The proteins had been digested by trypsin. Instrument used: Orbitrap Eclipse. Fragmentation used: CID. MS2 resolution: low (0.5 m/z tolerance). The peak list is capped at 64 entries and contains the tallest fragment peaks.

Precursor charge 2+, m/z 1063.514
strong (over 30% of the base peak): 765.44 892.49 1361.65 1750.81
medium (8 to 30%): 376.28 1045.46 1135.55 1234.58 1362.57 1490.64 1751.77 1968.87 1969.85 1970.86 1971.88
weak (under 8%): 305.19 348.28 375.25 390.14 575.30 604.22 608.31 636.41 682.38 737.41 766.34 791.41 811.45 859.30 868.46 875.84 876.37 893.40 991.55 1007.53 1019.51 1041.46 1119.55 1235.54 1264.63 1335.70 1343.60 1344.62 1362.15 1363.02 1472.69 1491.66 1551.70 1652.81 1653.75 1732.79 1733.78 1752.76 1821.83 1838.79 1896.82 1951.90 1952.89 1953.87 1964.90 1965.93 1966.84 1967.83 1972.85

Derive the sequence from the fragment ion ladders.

Since the precursor at m/z 1063.514 has charge 2+, its neutral mass is 2125.013 Da.

Start at 19.018 (water plus a proton) and follow the y series from the C-terminus:
y(n) 575.30: +556.28 = unidentified residues
y(n) 791.41: +216.11 = a gap that may be D + T, or E + S (this step gives no order)
y(n) 892.49: +101.08 = T
y(n) 1007.53: +115.04 = D
y(n) 1135.55: +128.02 = Q
y(n) 1264.63: +129.08 = E
y(n) 1361.65: +97.02 = P
y(n) 1490.64: +128.99 = E
y(n) 1653.75: +163.11 = Y
y(n) 1750.81: +97.06 = P
Step from the final y ion to the whole peptide (MH+): 375.21 = A with the terminal +304.21

From the N-terminus, the b series, with one proton (1.007) as its origin:
b1 376.28: +375.27 = A with the terminal +304.21
b3 636.41: +260.13 = a gap that may be E + M, or F + L/I, or L/I + M(+15.99), or P + Y (this step gives no order)
b4 765.44: +129.03 = E
b6 991.55: +226.11 = a gap that may be E + P, or L/I + L/I (this step gives no order)
b7 1119.55: +128.00 = Q
b8 1234.58: +115.03 = D
b9 1335.70: +101.12 = T
b11 1551.70: +216.00 = a gap that may be D + T, or E + S (this step gives no order)
b12 1652.81: +101.11 = T
b(n) 1838.79: +185.98 = a gap that may be W, or A + D, or E + G, or S + V (this step gives no order)
b(n) 1951.90: +113.11 = L/I
MH+ minus water minus the last b ion: 156.11 = R

Together the steps give [+304.2071]-APYEPEQDT{216.00}T{185.98}LR, with each open stretch written as its mass. I and L are not distinguished.

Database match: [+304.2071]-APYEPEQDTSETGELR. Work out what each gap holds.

216.00 = SE (calculated 216.075)
185.98 = GE (calculated 186.064)
The whole peptide comes to 2125.014 Da, against 2125.013 measured.

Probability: 99%
Interpreted peaks: 1750.81 is y15, 1361.65 is y12, 765.44 is b4, 892.49 is y8, 376.28 is b1, 1234.58 is b8, 1751.77 is y15 iso1, 1490.64 is y13, 1135.55 is y10, 875.84 is y15^2, 1838.79 is b14, 575.30 is y5, 636.41 is b3, 1551.70 is b11, 991.55 is b6, 1732.79 is y15-H2O, 348.28 is a1, 1007.53 is y9, 737.41 is a4, 1472.69 is y13-H2O, 1821.83 is b14-NH3, 1119.55 is b7, 791.41 is y7, 1951.90 is b15, 1343.60 is y12-H2O, 1335.70 is b9, 766.34 is b4 iso1, 1653.75 is y14, 893.40 is y8 iso1, 1952.89 is b15 iso1, 1235.54 is b8 iso1, 1652.81 is b12, 1491.66 is y13 iso1, 1264.63 is y11